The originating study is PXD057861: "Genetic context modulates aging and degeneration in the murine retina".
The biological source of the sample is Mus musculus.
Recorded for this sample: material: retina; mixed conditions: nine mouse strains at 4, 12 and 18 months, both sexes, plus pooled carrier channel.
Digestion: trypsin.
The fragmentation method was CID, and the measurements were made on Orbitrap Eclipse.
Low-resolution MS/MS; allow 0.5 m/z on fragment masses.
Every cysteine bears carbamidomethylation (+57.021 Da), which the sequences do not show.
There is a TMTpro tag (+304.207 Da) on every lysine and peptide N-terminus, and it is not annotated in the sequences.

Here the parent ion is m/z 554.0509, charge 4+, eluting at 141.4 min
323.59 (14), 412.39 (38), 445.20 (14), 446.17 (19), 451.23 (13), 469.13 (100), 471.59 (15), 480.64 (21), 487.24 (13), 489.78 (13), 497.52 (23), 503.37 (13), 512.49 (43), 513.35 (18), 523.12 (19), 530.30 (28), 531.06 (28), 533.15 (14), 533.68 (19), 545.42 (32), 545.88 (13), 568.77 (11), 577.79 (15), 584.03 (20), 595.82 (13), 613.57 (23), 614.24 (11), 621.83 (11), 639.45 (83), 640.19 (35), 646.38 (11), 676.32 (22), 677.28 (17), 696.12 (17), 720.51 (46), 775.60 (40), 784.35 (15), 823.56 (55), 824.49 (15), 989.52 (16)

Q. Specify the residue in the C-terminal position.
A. Arginine (R)

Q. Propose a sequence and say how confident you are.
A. ELEFLSMANVELSSLAR
Confidence: confident, 99%

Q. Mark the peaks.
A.
  412.39 b4^2+
  446.17 y4
  512.49 b6^2+
  530.30 y10^2+
  533.15 y5
  595.82 y11^2+
  613.57 b8^2+
  639.45 y12^2+
  646.38 y6
  676.32 b3
  696.12 y13^2+
  775.60 y7
  784.35 b11^2+
  823.56 b4
  824.49 b4 M+1

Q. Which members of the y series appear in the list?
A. y4, y5, y6, y7, y10, y11, y12 and y13.